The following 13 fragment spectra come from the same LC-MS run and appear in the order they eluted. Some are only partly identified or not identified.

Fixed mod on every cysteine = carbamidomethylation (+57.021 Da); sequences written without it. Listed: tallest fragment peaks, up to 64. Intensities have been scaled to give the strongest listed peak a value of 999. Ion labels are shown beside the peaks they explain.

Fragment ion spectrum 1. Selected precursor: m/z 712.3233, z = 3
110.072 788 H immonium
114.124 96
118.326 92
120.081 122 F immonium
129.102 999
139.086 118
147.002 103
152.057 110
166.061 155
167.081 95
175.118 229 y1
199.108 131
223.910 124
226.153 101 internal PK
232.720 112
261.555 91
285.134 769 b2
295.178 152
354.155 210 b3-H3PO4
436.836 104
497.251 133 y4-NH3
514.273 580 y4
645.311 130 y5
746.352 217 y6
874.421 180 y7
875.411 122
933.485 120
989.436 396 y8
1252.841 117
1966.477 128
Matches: {"FHS[Phospho]PKKNPEDQTMPQNR via the M+1 peak": "98%"}
Taxon: Homo sapiens
Observed mass: 2133.948 Da (M+1 peak)

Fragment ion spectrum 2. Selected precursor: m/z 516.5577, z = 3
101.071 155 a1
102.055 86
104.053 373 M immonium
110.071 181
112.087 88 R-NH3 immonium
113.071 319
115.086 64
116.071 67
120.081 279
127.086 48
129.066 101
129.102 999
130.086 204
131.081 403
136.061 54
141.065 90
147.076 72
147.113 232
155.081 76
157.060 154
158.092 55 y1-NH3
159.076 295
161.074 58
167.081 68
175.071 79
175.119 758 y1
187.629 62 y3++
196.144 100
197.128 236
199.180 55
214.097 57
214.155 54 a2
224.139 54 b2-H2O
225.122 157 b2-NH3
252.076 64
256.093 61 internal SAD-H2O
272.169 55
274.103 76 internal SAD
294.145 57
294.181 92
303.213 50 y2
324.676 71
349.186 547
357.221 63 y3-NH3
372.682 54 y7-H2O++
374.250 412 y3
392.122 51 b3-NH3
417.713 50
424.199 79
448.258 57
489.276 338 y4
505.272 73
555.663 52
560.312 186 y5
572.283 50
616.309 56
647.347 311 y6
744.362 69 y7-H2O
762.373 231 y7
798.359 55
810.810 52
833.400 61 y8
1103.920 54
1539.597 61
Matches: {"QLS[Phospho]MSSADSADAKR via the M+1 peak": "70%", "QLSMS[Phospho]SADSADAKR via the M+1 peak": "15%", "QLSMSS[Phospho]ADSADAKR via the M+1 peak": "10%"}
The doubt is over which residue is modified.
Taxon: Homo sapiens
Observed mass: 1546.651 Da (M+1 peak)

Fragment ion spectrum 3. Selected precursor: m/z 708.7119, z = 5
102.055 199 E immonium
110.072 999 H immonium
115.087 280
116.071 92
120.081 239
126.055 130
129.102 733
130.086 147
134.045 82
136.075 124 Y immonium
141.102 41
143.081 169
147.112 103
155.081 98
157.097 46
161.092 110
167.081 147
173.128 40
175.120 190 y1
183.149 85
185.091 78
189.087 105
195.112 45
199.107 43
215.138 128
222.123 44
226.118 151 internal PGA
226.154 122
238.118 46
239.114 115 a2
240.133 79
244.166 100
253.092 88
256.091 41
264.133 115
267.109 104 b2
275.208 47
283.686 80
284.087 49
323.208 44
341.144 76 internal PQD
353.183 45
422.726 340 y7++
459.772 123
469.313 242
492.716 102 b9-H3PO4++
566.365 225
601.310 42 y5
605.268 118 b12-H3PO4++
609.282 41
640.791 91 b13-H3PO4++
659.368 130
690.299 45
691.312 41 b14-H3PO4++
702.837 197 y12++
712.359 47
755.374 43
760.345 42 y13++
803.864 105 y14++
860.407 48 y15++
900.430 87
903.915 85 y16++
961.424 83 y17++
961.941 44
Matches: {"HESYRGNAS[Phospho]PGAATHDSLSDYGPQDSRPTPMR via the M+2 peak": "60%", "HES[Phospho]YRGNASPGAATHDSLSDYGPQDSRPTPMR via the M+2 peak": "25%"}
The doubt is over which residue is modified.
Taxon: Homo sapiens
Observed mass: 3538.523 Da (M+2 peak)

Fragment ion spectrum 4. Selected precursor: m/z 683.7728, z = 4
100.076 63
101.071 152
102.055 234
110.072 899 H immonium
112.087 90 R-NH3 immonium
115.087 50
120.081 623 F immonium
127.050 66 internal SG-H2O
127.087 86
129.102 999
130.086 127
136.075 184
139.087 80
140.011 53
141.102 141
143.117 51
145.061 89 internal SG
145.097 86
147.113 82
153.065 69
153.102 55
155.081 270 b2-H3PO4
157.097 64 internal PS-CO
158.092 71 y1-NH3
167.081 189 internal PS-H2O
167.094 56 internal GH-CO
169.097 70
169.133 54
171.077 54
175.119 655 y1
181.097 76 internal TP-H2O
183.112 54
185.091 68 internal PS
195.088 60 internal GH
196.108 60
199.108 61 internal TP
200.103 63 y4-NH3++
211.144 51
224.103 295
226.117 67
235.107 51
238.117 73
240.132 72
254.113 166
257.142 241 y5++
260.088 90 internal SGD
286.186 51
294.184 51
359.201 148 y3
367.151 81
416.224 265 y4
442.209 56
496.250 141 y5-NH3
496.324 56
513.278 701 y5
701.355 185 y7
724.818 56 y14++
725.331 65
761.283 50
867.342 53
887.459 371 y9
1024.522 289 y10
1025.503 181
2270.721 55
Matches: {"AT[Phospho]S[Phospho]PSSSVSGDFDDGHHSVSTPGPSR via the M+1 peak": "10%", "ATS[Phospho]PSSSVS[Phospho]GDFDDGHHSVSTPGPSR via the M+1 peak": "10%", "ATS[Phospho]PSSS[Phospho]VSGDFDDGHHSVSTPGPSR via the M+1 peak": "10%", "ATS[Phospho]PS[Phospho]SSVSGDFDDGHHSVSTPGPSR via the M+1 peak": "5%"}
The doubt is over which residue is modified.
Observed mass: 2731.062 Da (M+1 peak)

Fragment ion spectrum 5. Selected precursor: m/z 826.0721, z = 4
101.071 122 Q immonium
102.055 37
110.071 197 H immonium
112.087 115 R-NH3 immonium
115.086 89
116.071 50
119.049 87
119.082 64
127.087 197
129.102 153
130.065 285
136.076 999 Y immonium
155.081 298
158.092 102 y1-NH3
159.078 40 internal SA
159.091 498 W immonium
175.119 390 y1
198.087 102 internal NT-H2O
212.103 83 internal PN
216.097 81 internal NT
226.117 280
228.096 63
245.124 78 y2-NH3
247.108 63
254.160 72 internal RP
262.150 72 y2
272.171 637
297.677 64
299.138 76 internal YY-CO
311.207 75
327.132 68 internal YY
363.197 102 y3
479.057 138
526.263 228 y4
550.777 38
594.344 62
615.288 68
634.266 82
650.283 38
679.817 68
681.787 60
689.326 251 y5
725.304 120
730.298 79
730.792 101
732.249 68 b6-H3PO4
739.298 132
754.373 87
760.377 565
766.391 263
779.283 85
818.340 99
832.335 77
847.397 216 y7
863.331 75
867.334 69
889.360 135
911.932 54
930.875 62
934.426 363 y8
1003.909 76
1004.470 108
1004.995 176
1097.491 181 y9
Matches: {"S[Phospho]RS[Phospho]HSDNDRPNCSWNTQYSSAYYTSR via the M+2 peak": "30%", "S[Phospho]RSHS[Phospho]DNDRPNCSWNTQYSSAYYTSR via the M+2 peak": "25%", "S[Phospho]RSHSDNDRPNCS[Phospho]WNTQYSSAYYTSR via the M+2 peak": "10%", "SRS[Phospho]HS[Phospho]DNDRPNCSWNTQYSSAYYTSR via the M+2 peak": "5%"}
The doubt is over which residue is modified.
Observed mass: 3300.259 Da (M+2 peak)

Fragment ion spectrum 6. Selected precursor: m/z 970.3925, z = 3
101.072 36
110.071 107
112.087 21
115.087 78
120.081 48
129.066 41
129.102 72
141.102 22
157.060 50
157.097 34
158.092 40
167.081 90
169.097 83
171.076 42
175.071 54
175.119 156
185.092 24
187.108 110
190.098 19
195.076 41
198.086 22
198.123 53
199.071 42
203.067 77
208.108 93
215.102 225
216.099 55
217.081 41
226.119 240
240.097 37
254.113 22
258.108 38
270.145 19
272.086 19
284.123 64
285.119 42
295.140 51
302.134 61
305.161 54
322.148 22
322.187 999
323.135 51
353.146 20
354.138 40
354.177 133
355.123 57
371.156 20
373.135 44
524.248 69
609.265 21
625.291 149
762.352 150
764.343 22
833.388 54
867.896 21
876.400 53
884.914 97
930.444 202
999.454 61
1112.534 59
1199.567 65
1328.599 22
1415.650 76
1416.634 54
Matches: no confident match
Observed mass: 2908.156 Da

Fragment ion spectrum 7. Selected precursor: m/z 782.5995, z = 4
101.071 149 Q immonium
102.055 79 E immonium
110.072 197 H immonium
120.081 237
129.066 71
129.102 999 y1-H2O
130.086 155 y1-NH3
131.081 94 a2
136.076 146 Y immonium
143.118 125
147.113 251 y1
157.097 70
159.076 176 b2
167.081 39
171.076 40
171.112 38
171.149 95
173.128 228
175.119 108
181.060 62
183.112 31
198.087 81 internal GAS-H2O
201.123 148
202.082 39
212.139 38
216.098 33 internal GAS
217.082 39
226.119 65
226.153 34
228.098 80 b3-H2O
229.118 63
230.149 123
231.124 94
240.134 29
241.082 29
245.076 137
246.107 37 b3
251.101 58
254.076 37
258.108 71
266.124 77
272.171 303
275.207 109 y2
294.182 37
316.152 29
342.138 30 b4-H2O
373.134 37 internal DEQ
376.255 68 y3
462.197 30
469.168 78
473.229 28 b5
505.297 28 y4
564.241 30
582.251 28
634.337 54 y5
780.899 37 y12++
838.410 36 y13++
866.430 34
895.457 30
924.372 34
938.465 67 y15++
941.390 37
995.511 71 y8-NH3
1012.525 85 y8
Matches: {"TGSNIS[Phospho]GASS[Phospho]DISLDEQYKHQLEETKK via the M+2 peak": "25%", "TGSNIS[Phospho]GAS[Phospho]SDISLDEQYKHQLEETKK via the M+2 peak": "25%", "TGSNISGAS[Phospho]S[Phospho]DISLDEQYKHQLEETKK via the M+2 peak": "25%"}
The doubt is over which residue is modified.
Observed mass: 3126.369 Da (M+2 peak)

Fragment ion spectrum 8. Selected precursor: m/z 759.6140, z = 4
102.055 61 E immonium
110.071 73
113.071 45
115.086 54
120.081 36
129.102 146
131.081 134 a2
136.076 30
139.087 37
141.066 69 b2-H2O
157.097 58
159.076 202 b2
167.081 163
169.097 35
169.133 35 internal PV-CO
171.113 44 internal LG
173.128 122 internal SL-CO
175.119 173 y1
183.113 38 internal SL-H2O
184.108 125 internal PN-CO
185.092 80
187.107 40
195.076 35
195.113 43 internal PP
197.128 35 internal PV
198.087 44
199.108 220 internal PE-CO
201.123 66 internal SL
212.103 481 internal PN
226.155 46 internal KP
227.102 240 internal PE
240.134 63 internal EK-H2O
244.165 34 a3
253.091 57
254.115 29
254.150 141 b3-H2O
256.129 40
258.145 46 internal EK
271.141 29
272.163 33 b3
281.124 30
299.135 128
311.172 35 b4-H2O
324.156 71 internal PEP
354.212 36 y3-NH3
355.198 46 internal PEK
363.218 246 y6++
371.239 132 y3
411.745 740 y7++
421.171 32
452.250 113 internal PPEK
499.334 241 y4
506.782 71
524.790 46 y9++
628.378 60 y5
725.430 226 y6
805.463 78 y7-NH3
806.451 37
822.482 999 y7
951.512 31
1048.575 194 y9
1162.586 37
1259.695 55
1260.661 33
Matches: {"ASLGTGTAS[Phospho]PRTSLEVS[Phospho]PNPEPPEKPVR via the M+1 peak": "40%", "ASLGTGT[Phospho]ASPRTSLEVS[Phospho]PNPEPPEKPVR via the M+1 peak": "10%", "ASLGT[Phospho]GTASPRTSLEVS[Phospho]PNPEPPEKPVR via the M+1 peak": "10%", "ASLGTGTASPRTS[Phospho]LEVS[Phospho]PNPEPPEKPVR via the M+1 peak": "5%"}
The doubt is over which residue is modified.
Observed mass: 3034.427 Da (M+1 peak)

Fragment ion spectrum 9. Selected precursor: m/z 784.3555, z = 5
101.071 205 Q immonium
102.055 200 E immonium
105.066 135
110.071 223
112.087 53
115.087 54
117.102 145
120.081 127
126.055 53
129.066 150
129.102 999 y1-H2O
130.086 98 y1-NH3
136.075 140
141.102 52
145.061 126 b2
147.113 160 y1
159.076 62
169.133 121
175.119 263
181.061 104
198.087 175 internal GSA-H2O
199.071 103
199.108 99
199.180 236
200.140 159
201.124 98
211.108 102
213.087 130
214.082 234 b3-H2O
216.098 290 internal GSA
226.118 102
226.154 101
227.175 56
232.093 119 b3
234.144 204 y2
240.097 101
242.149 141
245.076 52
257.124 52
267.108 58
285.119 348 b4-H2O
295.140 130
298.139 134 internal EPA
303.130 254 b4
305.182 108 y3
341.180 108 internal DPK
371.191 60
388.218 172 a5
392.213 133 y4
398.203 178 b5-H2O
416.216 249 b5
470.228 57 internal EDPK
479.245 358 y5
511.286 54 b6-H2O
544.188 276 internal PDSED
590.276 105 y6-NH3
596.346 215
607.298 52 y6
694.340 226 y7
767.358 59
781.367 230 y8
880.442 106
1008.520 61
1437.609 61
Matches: {"SGSALLQS[Phospho]QSSTEDPKDEPAELKPDSEDLSSQSSASK via the M+2 peak": "25%", "SGSALLQSQS[Phospho]STEDPKDEPAELKPDSEDLSSQSSASK via the M+2 peak": "20%", "SGSALLQSQSS[Phospho]TEDPKDEPAELKPDSEDLSSQSSASK via the M+2 peak": "20%", "SGSALLQSQSST[Phospho]EDPKDEPAELKPDSEDLSSQSSASK via the M+2 peak": "10%"}
The doubt is over which residue is modified.
Observed mass: 3916.741 Da (M+2 peak)

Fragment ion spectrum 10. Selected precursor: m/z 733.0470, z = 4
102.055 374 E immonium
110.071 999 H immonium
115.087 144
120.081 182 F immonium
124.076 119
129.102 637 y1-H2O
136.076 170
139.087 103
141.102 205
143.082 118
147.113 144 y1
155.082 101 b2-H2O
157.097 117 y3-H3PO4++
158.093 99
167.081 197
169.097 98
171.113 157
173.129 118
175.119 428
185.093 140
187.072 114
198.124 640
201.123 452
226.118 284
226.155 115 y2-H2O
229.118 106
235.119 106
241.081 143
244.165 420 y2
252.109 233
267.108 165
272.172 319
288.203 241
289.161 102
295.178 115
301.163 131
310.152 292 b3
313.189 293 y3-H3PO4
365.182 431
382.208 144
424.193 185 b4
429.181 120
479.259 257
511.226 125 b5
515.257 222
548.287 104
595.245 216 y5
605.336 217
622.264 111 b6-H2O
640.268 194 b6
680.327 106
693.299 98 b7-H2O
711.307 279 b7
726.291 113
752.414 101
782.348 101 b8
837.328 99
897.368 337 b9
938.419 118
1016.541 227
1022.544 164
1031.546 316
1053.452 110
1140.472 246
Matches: {"TAHNSEAADLEES[Phospho]FNEHELEPSS[Phospho]PK via the M+1 peak": "85%"}
Taxon: Homo sapiens
Observed mass: 2928.159 Da (M+1 peak)

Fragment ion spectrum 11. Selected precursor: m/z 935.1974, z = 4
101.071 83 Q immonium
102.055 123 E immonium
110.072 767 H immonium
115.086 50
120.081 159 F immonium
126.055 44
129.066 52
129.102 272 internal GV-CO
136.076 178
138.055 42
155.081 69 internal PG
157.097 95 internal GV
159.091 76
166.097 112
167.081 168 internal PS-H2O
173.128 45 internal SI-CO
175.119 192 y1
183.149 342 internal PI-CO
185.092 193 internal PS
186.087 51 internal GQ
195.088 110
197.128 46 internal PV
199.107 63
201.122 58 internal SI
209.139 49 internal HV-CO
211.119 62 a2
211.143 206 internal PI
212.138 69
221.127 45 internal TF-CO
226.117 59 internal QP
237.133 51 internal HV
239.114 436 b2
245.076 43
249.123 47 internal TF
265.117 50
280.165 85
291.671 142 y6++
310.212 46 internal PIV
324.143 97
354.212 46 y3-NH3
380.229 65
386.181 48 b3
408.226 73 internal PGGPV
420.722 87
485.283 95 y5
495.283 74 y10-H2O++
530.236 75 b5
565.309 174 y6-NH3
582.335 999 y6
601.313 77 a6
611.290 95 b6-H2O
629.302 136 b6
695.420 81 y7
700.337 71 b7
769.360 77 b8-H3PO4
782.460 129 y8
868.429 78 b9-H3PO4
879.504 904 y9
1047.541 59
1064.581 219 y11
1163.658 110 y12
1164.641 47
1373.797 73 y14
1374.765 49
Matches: {"HTFSGVAS[Phospho]VESSSGEAFHVGKT[Phospho]PIVGQPSIPGGPVR via the M+2 peak": "20%", "HTFSGVAS[Phospho]VES[Phospho]SSGEAFHVGKTPIVGQPSIPGGPVR via the M+2 peak": "15%", "HTFSGVAS[Phospho]VESS[Phospho]SGEAFHVGKTPIVGQPSIPGGPVR via the M+2 peak": "10%", "HTFSGVAS[Phospho]VESSS[Phospho]GEAFHVGKTPIVGQPSIPGGPVR via the M+2 peak": "10%"}
The doubt is over which residue is modified.
Observed mass: 3736.760 Da (M+2 peak)

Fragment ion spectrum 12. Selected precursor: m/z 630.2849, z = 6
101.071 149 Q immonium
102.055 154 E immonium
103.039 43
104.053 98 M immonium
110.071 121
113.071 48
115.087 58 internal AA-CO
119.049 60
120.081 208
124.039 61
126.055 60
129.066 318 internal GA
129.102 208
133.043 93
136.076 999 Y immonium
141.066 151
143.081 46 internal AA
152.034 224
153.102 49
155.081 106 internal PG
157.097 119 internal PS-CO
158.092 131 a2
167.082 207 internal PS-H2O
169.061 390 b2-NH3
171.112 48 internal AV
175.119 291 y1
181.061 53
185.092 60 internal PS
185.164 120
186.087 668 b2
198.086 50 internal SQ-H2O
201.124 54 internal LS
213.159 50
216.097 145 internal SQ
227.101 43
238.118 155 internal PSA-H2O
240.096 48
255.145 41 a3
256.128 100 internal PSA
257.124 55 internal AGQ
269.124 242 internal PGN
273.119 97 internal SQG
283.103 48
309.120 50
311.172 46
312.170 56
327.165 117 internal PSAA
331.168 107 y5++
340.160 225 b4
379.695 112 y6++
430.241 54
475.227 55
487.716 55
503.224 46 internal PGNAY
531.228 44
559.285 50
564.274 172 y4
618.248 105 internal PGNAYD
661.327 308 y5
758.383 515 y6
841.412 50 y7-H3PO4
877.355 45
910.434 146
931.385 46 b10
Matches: {"GQPGNAYDGAGQPSAAYLSMSQGAVANANST[Phospho]PPPYER via the M+2 peak": "35%", "GQPGNAYDGAGQPSAAY[Phospho]LSMSQGAVANANSTPPPYER via the M+2 peak": "5%", "GQPGNAYDGAGQPS[Phospho]AAYLSMSQGAVANANSTPPPYER via the M+2 peak": "5%", "GQPGNAYDGAGQPSAAYLSMSQGAVANANS[Phospho]TPPPYER via the M+2 peak": "5%"}
The doubt is over which residue is modified.
Observed mass: 3775.666 Da (M+2 peak)

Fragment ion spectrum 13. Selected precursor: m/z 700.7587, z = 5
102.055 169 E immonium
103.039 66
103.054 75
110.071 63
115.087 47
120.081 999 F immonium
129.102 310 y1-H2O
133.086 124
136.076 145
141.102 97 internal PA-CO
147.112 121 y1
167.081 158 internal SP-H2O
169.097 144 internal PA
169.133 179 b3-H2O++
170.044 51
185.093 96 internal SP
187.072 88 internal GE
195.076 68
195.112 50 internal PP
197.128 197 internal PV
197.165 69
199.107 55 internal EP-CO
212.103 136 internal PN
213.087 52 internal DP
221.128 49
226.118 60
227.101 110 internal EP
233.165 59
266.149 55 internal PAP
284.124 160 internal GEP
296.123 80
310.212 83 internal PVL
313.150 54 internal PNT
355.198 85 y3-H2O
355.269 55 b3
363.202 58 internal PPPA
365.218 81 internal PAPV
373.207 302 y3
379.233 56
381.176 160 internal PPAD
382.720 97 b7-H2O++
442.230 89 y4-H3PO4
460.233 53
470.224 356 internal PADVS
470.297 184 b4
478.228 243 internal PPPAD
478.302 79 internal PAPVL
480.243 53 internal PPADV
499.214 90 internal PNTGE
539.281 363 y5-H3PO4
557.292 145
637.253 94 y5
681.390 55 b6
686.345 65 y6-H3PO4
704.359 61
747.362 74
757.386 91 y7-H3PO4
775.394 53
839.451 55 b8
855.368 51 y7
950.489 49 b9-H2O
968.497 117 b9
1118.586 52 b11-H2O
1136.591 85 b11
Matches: {"KILDPNTGEPAPVLSSPPPADVSTFLAFPS[Phospho]PEK via the M+1 peak": "60%", "KILDPNTGEPAPVLSSPPPADVST[Phospho]FLAFPSPEK via the M+1 peak": "15%", "KILDPNTGEPAPVLSS[Phospho]PPPADVSTFLAFPSPEK via the M+1 peak": "10%"}
The doubt is over which residue is modified.
Taxon: Homo sapiens
Observed mass: 3498.757 Da (M+1 peak)

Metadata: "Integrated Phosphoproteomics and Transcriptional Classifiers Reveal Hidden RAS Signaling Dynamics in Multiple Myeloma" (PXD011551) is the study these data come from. Sample: Homo sapiens. Protease: trypsin. Instrument = Q Exactive Plus; fragmentation = HCD.